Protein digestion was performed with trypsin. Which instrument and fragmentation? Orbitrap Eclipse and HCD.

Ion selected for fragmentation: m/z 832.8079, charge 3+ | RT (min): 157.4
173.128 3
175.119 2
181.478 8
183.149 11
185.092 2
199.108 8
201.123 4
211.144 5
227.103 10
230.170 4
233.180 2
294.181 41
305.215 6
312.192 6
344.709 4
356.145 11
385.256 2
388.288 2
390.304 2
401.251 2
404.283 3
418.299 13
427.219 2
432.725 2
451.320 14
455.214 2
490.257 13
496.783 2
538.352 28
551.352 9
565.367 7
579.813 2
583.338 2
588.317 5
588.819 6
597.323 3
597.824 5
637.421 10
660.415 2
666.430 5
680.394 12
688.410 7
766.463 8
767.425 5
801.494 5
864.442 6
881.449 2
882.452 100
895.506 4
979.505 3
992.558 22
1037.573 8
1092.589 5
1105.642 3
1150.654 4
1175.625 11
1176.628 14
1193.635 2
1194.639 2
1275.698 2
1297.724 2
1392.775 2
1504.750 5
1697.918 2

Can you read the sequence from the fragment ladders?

The precursor's neutral mass is 2495.402 Da, given m/z 832.8079 and charge 3+.

y ladder as read from the C-terminus, with water plus a proton (19.018) as the base:
y1 451.320: +432.302 = K(+304.21)
y2 538.352: +87.032 = S
y3 637.421: +99.069 = V
y4 766.463: +129.042 = E
y5 895.506: +129.043 = E
y6 992.558: +97.052 = P
y7 1105.642: +113.084 = L/I
Intact peptide (MH+) less the final y ion: 1390.77 = a gap (residues unknown)

Beginning at a proton (1.007), read the b ions from the N-terminus:
b1 418.299: +417.292 = L/I with the terminal +304.21
b2 565.367: +147.068 = F
b3 680.394: +115.027 = D
b4 767.425: +87.031 = S
b5 882.452: +115.027 = D
b6 979.505: +97.053 = P
b7 1092.589: +113.084 = L/I
b8 1193.635: +101.046 = T

b 1193.635 plus y 1105.642 differs from the neutral mass plus two protons by 198.14 = tentatively V + V

Result: (tmtpro)-LFDSDPLT(198.14 Da)LPEEVSK(tmtpro), incomplete where a mass is shown. Read L as L or I.

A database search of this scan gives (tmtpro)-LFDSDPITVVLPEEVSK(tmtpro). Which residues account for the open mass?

Gap 198.14 -> VV (198.137)
Its calculated mass is 2495.402 Da, and the precursor gives 2495.402.

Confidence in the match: almost certain, 99%
Matched peaks:
ion	m/z
y1	451.320
y2	538.352
y3	637.421
y4	766.463
y5	895.506
y6	992.558
y6++	496.783
y7	1105.642
b1	418.299
b2	565.367
b3	680.394
b4	767.425
b5	882.452
b6	979.505
b7	1092.589
b8	1193.635
b5-H2O	864.442
b8-H2O	1175.625
a1	390.304
internal TV-CO	173.128
internal PI-CO	183.149
internal PE-CO	199.108
internal TV	201.123
internal PI	211.144
internal PE	227.103
internal PIT-H2O	294.181
internal PIT	312.192
internal PEE	356.145
internal DPIT	427.219
internal PEEV	455.214
intact tag	305.215
b8-H2O M+1	1176.628
b8 M+1	1194.639
Likely co-fragmented peptide: (tmtpro)-VFHLPTTTFIGGQEPALPLR (3+, m/z 833.47): y1 175.119, y3 385.256, b2 551.352, y6 666.430, b3 688.410, b4 801.494, y10 1037.573, y11 1150.654, y12 1297.724, y16 1697.918